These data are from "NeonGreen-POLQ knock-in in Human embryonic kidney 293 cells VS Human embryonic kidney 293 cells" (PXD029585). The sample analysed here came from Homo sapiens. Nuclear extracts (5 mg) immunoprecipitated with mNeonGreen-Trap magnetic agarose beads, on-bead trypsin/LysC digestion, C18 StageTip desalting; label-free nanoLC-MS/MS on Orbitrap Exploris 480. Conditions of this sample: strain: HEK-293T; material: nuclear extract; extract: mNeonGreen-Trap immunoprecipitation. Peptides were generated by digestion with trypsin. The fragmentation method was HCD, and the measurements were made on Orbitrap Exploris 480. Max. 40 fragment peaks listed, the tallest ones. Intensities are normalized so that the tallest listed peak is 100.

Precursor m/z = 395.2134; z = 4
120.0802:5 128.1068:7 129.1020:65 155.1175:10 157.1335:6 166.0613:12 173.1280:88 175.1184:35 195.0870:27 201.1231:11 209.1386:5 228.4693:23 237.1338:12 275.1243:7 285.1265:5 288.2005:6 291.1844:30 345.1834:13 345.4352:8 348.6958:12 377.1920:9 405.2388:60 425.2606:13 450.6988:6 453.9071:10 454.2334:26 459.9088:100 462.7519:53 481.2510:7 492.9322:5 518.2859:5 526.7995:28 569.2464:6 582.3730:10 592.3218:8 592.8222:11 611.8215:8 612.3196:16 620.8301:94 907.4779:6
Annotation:
mz,ion
175.1184,y1 +R
288.2005,y2 +L
425.2606,y3 +H
291.1844,y4^2+ +R
348.6958,y5^2+ +D
405.2388,y6^2+ +L
462.7519,y7^2+ +D
526.7995,y8^2+ +K
592.3218,y9^2+ +M
620.8301,y10^2+ +G
459.9088,y11^3+ +H
345.1834,y11^4+
492.9322,y12^3+ +V
201.1231,b2 +TV
907.4779,y7-NH3
518.2859,y8-NH3^2+
611.8215,y10-H2O^2+
612.3196,y10-NH3^2+
377.1920,b4-H2O
173.1280,a2
195.0870,int(HG)
209.1386,int(VH-CO)
237.1338,int(VH)
345.4352,y11^4+ isotope
ID: TVHGMKDLDRHLR [0.99]
Intensity explained: 75%
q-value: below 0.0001
Taxon: Homo sapiens